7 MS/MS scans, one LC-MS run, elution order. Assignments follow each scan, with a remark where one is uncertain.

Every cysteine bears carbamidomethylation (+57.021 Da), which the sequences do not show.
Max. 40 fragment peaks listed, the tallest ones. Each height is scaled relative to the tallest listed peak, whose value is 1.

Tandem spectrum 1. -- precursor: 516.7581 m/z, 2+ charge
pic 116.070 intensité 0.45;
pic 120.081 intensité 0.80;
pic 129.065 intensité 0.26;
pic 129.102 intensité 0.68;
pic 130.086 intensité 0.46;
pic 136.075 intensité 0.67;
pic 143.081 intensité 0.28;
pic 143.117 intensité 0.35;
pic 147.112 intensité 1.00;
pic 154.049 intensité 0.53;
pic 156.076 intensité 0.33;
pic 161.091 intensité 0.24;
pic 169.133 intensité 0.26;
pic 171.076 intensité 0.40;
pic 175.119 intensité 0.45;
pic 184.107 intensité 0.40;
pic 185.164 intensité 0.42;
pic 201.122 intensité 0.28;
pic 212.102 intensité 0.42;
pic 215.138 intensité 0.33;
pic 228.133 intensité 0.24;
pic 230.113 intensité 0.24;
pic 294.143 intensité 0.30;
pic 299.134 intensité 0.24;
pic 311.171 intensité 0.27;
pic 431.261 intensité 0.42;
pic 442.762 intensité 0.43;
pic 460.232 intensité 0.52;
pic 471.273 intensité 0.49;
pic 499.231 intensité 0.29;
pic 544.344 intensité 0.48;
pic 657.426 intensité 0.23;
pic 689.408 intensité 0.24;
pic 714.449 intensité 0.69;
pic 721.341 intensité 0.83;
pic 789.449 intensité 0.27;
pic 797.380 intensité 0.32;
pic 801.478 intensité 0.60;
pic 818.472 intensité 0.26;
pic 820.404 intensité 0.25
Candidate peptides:
  NPVGGFPMGR selected as M+1 | tentative, 60%
Peaks accounted for:
pic 116.070 intensité 0.45 "?";
pic 120.081 intensité 0.80 "imm(F)";
pic 129.065 intensité 0.26 "?";
pic 129.102 intensité 0.68 "?";
pic 130.086 intensité 0.46 "?";
pic 136.075 intensité 0.67 "?";
pic 143.081 intensité 0.28 "?";
pic 143.117 intensité 0.35 "?";
pic 147.112 intensité 1.00 "?";
pic 154.049 intensité 0.53 "?";
pic 156.076 intensité 0.33 "?";
pic 161.091 intensité 0.24 "?";
pic 169.133 intensité 0.26 "?";
pic 171.076 intensité 0.40 "?";
pic 175.119 intensité 0.45 "y1";
pic 184.107 intensité 0.40 "a2";
pic 185.164 intensité 0.42 "?";
pic 201.122 intensité 0.28 "?";
pic 212.102 intensité 0.42 "b2";
pic 215.138 intensité 0.33 "?";
pic 228.133 intensité 0.24 "?";
pic 230.113 intensité 0.24 "?";
pic 294.143 intensité 0.30 "b3-17";
pic 299.134 intensité 0.24 "?";
pic 311.171 intensité 0.27 "b3";
pic 431.261 intensité 0.42 "?";
pic 442.762 intensité 0.43 "?";
pic 460.232 intensité 0.52 "y4";
pic 471.273 intensité 0.49 "?";
pic 499.231 intensité 0.29 "?";
pic 544.344 intensité 0.48 "?";
pic 657.426 intensité 0.23 "?";
pic 689.408 intensité 0.24 "?";
pic 714.449 intensité 0.69 "?";
pic 721.341 intensité 0.83 "y7";
pic 789.449 intensité 0.27 "?";
pic 797.380 intensité 0.32 "?";
pic 801.478 intensité 0.60 "?";
pic 818.472 intensité 0.26 "?";
pic 820.404 intensité 0.25 "y8"

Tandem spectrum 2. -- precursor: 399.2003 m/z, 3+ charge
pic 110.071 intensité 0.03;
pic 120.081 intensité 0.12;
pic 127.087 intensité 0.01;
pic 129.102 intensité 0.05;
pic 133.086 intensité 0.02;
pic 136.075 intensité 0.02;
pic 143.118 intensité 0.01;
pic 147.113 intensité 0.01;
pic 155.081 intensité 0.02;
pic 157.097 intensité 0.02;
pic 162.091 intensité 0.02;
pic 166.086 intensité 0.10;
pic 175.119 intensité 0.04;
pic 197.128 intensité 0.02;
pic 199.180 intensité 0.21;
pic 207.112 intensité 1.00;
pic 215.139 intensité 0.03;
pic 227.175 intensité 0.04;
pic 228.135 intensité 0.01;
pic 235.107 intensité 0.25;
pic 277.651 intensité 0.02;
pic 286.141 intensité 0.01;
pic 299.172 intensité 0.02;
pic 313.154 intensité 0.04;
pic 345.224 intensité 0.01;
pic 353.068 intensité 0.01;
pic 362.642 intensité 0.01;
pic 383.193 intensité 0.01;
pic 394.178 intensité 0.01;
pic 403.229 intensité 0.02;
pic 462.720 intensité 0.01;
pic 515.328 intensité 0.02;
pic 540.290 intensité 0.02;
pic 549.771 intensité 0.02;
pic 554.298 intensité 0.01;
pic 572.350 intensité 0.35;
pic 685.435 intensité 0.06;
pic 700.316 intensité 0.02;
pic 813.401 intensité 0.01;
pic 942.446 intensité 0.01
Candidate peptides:
  PGVELCHVER | good, 90%
Peaks accounted for:
pic 110.071 intensité 0.03 "imm(H)";
pic 120.081 intensité 0.12 "?";
pic 127.087 intensité 0.01 "a2";
pic 129.102 intensité 0.05 "?";
pic 133.086 intensité 0.02 "?";
pic 136.075 intensité 0.02 "?";
pic 143.118 intensité 0.01 "?";
pic 147.113 intensité 0.01 "?";
pic 155.081 intensité 0.02 "b2";
pic 157.097 intensité 0.02 "?";
pic 162.091 intensité 0.02 "?";
pic 166.086 intensité 0.10 "?";
pic 175.119 intensité 0.04 "y1";
pic 197.128 intensité 0.02 "?";
pic 199.180 intensité 0.21 "?";
pic 207.112 intensité 1.00 "?";
pic 215.139 intensité 0.03 "?";
pic 227.175 intensité 0.04 "?";
pic 228.135 intensité 0.01 "?";
pic 235.107 intensité 0.25 "?";
pic 277.651 intensité 0.02 "?";
pic 286.141 intensité 0.01 "?";
pic 299.172 intensité 0.02 "?";
pic 313.154 intensité 0.04 "?";
pic 345.224 intensité 0.01 "?";
pic 353.068 intensité 0.01 "?";
pic 362.642 intensité 0.01 "?";
pic 383.193 intensité 0.01 "b4";
pic 394.178 intensité 0.01 "?";
pic 403.229 intensité 0.02 "y3";
pic 462.720 intensité 0.01 "y7-18^2+";
pic 515.328 intensité 0.02 "?";
pic 540.290 intensité 0.02 "y4";
pic 549.771 intensité 0.02 "y9^2+";
pic 554.298 intensité 0.01 "?";
pic 572.350 intensité 0.35 "?";
pic 685.435 intensité 0.06 "?";
pic 700.316 intensité 0.02 "y5";
pic 813.401 intensité 0.01 "y6";
pic 942.446 intensité 0.01 "y7"

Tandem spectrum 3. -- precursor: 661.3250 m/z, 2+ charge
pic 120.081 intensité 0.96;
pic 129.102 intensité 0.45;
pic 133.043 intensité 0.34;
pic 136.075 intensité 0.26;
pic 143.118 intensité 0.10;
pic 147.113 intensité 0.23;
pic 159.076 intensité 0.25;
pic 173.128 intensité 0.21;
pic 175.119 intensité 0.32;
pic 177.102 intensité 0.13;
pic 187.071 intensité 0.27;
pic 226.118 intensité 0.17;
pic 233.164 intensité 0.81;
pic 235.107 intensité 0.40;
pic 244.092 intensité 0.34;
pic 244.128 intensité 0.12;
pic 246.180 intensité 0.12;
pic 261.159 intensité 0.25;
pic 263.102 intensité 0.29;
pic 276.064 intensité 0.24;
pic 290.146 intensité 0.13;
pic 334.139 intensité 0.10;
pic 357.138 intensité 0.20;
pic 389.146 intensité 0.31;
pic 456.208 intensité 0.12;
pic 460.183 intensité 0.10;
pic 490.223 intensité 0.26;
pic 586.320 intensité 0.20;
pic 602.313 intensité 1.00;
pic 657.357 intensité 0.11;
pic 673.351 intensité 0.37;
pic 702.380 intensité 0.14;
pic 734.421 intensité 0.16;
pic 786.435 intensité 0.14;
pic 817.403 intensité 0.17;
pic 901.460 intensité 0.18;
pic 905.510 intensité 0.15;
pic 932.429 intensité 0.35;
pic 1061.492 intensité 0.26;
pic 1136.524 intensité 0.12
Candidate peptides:
  FLCDLAPGSDVK | firm, 99%
Peaks accounted for:
pic 120.081 intensité 0.96 "imm(F)";
pic 129.102 intensité 0.45 "y1-18";
pic 133.043 intensité 0.34 "imm(C(cam))";
pic 136.075 intensité 0.26 "?";
pic 143.118 intensité 0.10 "?";
pic 147.113 intensité 0.23 "y1";
pic 159.076 intensité 0.25 "?";
pic 173.128 intensité 0.21 "?";
pic 175.119 intensité 0.32 "?";
pic 177.102 intensité 0.13 "?";
pic 187.071 intensité 0.27 "?";
pic 226.118 intensité 0.17 "int. APG";
pic 233.164 intensité 0.81 "a2";
pic 235.107 intensité 0.40 "?";
pic 244.092 intensité 0.34 "?";
pic 244.128 intensité 0.12 "?";
pic 246.180 intensité 0.12 "y2";
pic 261.159 intensité 0.25 "b2";
pic 263.102 intensité 0.29 "?";
pic 276.064 intensité 0.24 "int. CD";
pic 290.146 intensité 0.13 "?";
pic 334.139 intensité 0.10 "?";
pic 357.138 intensité 0.20 "int. PGSD";
pic 389.146 intensité 0.31 "int. LCD";
pic 456.208 intensité 0.12 "int. PGSDV";
pic 460.183 intensité 0.10 "int. CDLA";
pic 490.223 intensité 0.26 "?";
pic 586.320 intensité 0.20 "?";
pic 602.313 intensité 1.00 "y6";
pic 657.357 intensité 0.11 "?";
pic 673.351 intensité 0.37 "y7";
pic 702.380 intensité 0.14 "?";
pic 734.421 intensité 0.16 "?";
pic 786.435 intensité 0.14 "y8";
pic 817.403 intensité 0.17 "?";
pic 901.460 intensité 0.18 "y9";
pic 905.510 intensité 0.15 "?";
pic 932.429 intensité 0.35 "?";
pic 1061.492 intensité 0.26 "y10";
pic 1136.524 intensité 0.12 "?"

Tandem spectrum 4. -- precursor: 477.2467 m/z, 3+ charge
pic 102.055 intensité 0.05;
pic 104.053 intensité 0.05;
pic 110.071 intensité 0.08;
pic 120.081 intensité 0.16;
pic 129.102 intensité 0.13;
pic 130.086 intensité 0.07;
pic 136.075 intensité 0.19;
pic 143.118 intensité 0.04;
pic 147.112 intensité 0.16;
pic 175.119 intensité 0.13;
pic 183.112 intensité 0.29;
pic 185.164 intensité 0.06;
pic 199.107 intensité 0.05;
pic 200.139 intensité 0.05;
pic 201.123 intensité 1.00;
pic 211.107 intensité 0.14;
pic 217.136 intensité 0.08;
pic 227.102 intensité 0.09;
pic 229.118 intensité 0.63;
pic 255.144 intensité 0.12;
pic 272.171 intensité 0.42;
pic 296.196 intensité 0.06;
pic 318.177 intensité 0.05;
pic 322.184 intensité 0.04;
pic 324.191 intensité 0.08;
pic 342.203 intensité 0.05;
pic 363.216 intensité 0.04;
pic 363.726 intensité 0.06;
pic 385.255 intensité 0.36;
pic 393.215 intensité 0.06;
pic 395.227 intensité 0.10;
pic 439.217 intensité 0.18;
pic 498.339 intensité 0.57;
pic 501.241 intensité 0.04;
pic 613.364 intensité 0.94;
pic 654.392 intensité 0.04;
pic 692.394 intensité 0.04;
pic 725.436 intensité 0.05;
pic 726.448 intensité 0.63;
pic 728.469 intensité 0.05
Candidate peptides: not identified

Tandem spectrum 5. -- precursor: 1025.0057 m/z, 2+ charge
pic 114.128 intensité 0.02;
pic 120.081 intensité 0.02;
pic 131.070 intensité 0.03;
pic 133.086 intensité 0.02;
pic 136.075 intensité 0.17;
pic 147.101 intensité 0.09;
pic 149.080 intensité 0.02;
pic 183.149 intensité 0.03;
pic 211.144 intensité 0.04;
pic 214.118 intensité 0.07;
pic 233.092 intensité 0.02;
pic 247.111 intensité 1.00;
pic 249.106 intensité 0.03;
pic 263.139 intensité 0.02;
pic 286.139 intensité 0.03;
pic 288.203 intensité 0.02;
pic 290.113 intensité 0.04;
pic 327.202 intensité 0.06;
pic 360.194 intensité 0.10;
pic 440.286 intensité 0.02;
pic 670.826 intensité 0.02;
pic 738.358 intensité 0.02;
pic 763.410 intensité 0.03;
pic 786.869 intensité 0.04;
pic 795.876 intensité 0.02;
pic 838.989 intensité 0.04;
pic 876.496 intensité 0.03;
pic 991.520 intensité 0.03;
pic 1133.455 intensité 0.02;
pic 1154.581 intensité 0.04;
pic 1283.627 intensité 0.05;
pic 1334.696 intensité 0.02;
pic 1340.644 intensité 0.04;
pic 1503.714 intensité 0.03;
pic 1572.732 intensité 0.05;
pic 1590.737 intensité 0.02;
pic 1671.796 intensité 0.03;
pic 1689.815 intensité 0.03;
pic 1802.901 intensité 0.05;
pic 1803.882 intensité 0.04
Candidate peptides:
  VNLIGEHIDYEGYSVLPM | firm, 99%
Peaks accounted for:
pic 114.128 intensité 0.02 "?";
pic 120.081 intensité 0.02 "?";
pic 131.070 intensité 0.03 "?";
pic 133.086 intensité 0.02 "?";
pic 136.075 intensité 0.17 "imm(Y)";
pic 147.101 intensité 0.09 "?";
pic 149.080 intensité 0.02 "?";
pic 183.149 intensité 0.03 "int. LP-28";
pic 211.144 intensité 0.04 "int. LP";
pic 214.118 intensité 0.07 "b2";
pic 233.092 intensité 0.02 "?";
pic 247.111 intensité 1.00 "y2";
pic 249.106 intensité 0.03 "?";
pic 263.139 intensité 0.02 "?";
pic 286.139 intensité 0.03 "?";
pic 288.203 intensité 0.02 "?";
pic 290.113 intensité 0.04 "?";
pic 327.202 intensité 0.06 "b3";
pic 360.194 intensité 0.10 "y3";
pic 440.286 intensité 0.02 "b4";
pic 670.826 intensité 0.02 "b12^2+";
pic 738.358 intensité 0.02 "?";
pic 763.410 intensité 0.03 "b7";
pic 786.869 intensité 0.04 "b14-18^2+";
pic 795.876 intensité 0.02 "b14^2+";
pic 838.989 intensité 0.04 "?";
pic 876.496 intensité 0.03 "b8";
pic 991.520 intensité 0.03 "b9";
pic 1133.455 intensité 0.02 "?";
pic 1154.581 intensité 0.04 "b10";
pic 1283.627 intensité 0.05 "b11";
pic 1334.696 intensité 0.02 "?";
pic 1340.644 intensité 0.04 "b12";
pic 1503.714 intensité 0.03 "b13";
pic 1572.732 intensité 0.05 "b14-18";
pic 1590.737 intensité 0.02 "b14";
pic 1671.796 intensité 0.03 "b15-18";
pic 1689.815 intensité 0.03 "b15";
pic 1802.901 intensité 0.05 "b16";
pic 1803.882 intensité 0.04 "?"

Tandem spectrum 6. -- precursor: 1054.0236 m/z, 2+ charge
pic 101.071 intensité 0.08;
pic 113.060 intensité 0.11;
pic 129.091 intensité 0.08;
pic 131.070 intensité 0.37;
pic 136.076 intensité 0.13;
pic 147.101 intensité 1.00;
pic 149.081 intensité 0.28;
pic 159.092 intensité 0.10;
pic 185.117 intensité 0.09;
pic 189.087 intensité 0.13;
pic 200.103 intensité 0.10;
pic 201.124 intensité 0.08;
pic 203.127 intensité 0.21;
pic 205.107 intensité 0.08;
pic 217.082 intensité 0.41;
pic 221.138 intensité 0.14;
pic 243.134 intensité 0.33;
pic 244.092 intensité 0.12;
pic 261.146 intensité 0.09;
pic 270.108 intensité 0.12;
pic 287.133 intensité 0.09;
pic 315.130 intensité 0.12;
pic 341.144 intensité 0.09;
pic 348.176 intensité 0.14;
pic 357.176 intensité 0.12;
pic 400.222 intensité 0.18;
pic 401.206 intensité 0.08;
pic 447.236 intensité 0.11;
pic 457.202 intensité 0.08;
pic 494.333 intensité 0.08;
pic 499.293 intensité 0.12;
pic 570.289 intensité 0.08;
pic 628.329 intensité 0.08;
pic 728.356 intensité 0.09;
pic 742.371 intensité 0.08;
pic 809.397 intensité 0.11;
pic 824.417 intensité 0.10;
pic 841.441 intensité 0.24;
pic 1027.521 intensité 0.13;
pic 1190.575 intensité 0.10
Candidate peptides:
  LSAQVENVWYLDQAAASEL | firm, 99%
Peaks accounted for:
pic 101.071 intensité 0.08 "imm(Q)";
pic 113.060 intensité 0.11 "?";
pic 129.091 intensité 0.08 "?";
pic 131.070 intensité 0.37 "?";
pic 136.076 intensité 0.13 "imm(Y)";
pic 147.101 intensité 1.00 "?";
pic 149.081 intensité 0.28 "?";
pic 159.092 intensité 0.10 "imm(W)";
pic 185.117 intensité 0.09 "?";
pic 189.087 intensité 0.13 "?";
pic 200.103 intensité 0.10 "?";
pic 201.124 intensité 0.08 "b2";
pic 203.127 intensité 0.21 "?";
pic 205.107 intensité 0.08 "?";
pic 217.082 intensité 0.41 "?";
pic 221.138 intensité 0.14 "?";
pic 243.134 intensité 0.33 "y2-18";
pic 244.092 intensité 0.12 "?";
pic 261.146 intensité 0.09 "y2";
pic 270.108 intensité 0.12 "?";
pic 287.133 intensité 0.09 "int. SAQ";
pic 315.130 intensité 0.12 "int. DQA";
pic 341.144 intensité 0.09 "?";
pic 348.176 intensité 0.14 "y3";
pic 357.176 intensité 0.12 "int. QVE";
pic 400.222 intensité 0.18 "b4";
pic 401.206 intensité 0.08 "y4-18";
pic 447.236 intensité 0.11 "?";
pic 457.202 intensité 0.08 "?";
pic 494.333 intensité 0.08 "?";
pic 499.293 intensité 0.12 "b5";
pic 570.289 intensité 0.08 "?";
pic 628.329 intensité 0.08 "b6";
pic 728.356 intensité 0.09 "?";
pic 742.371 intensité 0.08 "b7";
pic 809.397 intensité 0.11 "?";
pic 824.417 intensité 0.10 "b8-17";
pic 841.441 intensité 0.24 "b8";
pic 1027.521 intensité 0.13 "b9";
pic 1190.575 intensité 0.10 "b10"

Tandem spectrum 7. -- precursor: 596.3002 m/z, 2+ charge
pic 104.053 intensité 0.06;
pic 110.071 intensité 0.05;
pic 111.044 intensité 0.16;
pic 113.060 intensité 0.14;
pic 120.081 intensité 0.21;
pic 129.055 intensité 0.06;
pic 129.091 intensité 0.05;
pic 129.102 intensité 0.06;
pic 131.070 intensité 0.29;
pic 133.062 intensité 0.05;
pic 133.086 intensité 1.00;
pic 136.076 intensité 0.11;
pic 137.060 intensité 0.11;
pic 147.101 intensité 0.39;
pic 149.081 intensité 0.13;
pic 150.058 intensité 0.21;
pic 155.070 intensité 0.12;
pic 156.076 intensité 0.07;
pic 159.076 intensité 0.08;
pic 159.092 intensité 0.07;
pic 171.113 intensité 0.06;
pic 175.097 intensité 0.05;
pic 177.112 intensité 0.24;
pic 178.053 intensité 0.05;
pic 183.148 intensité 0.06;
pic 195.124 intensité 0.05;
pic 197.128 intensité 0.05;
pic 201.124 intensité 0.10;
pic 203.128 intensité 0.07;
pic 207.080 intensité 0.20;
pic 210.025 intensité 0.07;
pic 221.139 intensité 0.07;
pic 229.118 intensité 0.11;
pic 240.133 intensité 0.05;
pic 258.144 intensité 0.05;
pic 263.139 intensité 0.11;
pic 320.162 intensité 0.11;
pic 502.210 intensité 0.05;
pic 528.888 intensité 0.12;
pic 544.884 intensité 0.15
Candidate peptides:
  ASDLDIASVLGM | fair, 80%
Peaks accounted for:
pic 104.053 intensité 0.06 "imm(M)";
pic 110.071 intensité 0.05 "?";
pic 111.044 intensité 0.16 "?";
pic 113.060 intensité 0.14 "?";
pic 120.081 intensité 0.21 "?";
pic 129.055 intensité 0.06 "?";
pic 129.091 intensité 0.05 "?";
pic 129.102 intensité 0.06 "?";
pic 131.070 intensité 0.29 "?";
pic 133.062 intensité 0.05 "?";
pic 133.086 intensité 1.00 "?";
pic 136.076 intensité 0.11 "?";
pic 137.060 intensité 0.11 "?";
pic 147.101 intensité 0.39 "?";
pic 149.081 intensité 0.13 "?";
pic 150.058 intensité 0.21 "y1";
pic 155.070 intensité 0.12 "?";
pic 156.076 intensité 0.07 "?";
pic 159.076 intensité 0.08 "b2";
pic 159.092 intensité 0.07 "?";
pic 171.113 intensité 0.06 "?";
pic 175.097 intensité 0.05 "?";
pic 177.112 intensité 0.24 "?";
pic 178.053 intensité 0.05 "?";
pic 183.148 intensité 0.06 "?";
pic 195.124 intensité 0.05 "?";
pic 197.128 intensité 0.05 "?";
pic 201.124 intensité 0.10 "?";
pic 203.128 intensité 0.07 "?";
pic 207.080 intensité 0.20 "y2";
pic 210.025 intensité 0.07 "?";
pic 221.139 intensité 0.07 "?";
pic 229.118 intensité 0.11 "?";
pic 240.133 intensité 0.05 "?";
pic 258.144 intensité 0.05 "?";
pic 263.139 intensité 0.11 "?";
pic 320.162 intensité 0.11 "y3";
pic 502.210 intensité 0.05 "b5";
pic 528.888 intensité 0.12 "?";
pic 544.884 intensité 0.15 "?"

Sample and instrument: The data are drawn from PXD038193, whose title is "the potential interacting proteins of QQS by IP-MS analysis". Organism(s): Arabidopsis thaliana. The study looks for proteins that interact with QQS in Arabidopsis anthers at flower stages 12-15. Anthers from plants overexpressing tagged QQS (35S:QQS-Flag or 35S:QQS-GFP) and from wild type were immunoprecipitated with anti-FLAG or anti-GFP and analysed by MS. Wild type serves as the background control for each tag. The sample: material: anthers; time: flower stage 12-15; genotype: QQS overexpression (35S:QQS-GFP); extract: anti-GFP immunoprecipitation. The digesting enzyme was trypsin. Acquisition: HCD on LTQ.